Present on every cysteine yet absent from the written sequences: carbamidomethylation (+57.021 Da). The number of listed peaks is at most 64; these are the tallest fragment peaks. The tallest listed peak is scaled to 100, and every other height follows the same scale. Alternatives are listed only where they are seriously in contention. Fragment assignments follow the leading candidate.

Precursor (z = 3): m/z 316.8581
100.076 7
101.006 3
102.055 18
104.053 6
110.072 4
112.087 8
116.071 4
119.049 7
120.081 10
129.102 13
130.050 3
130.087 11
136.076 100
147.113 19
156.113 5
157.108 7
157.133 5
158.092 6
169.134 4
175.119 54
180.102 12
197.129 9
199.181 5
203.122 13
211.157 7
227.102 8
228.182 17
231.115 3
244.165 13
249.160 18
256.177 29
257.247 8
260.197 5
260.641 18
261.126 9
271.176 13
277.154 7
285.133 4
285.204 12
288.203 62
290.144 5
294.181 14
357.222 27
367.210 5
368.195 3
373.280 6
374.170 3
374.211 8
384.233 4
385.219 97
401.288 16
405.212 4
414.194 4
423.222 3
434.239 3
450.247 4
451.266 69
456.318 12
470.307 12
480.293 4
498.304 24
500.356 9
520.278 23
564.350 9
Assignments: y1 (175.119), y2 (288.203), y3 (451.266), y4 (564.350), b2 (256.177), b3 (385.219), b4 (498.304), y1-18 (157.108), y1-17 (158.092), y2-17 (271.176), y3-17 (434.239), b2-17^2 (120.081), b3-18 (367.210), b3-17 (368.195), b4-18 (480.293), a2 (228.182), a3 (357.222), a4 (470.307), int. IY-28 (249.160), int. IY (277.154), imm. E (102.055), imm. R-17 (112.087), imm. Y (136.076)
Top hit: RVEIYLR (prob. 0.99)
Mass error: -2.9 ppm; Explained intensity: 65%; Bonds covered: 5 of 6; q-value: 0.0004; From protein: YMGG-like Gly-zipper family protein (C7S16_2540, A0AAW9CZ08); Protein's organism: Burkholderia thailandensis; Precursor neutral mass: 947.552 Da; Stretches of unproven order: R1-V2

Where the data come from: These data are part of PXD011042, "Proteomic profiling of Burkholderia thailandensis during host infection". Species listed for the study: Homo sapiens and Burkholderia thailandensis. Sample conditions: extract: total lysate (input); fraction: gel band 10. Digest: trypsin. The peptides were measured on Q Exactive.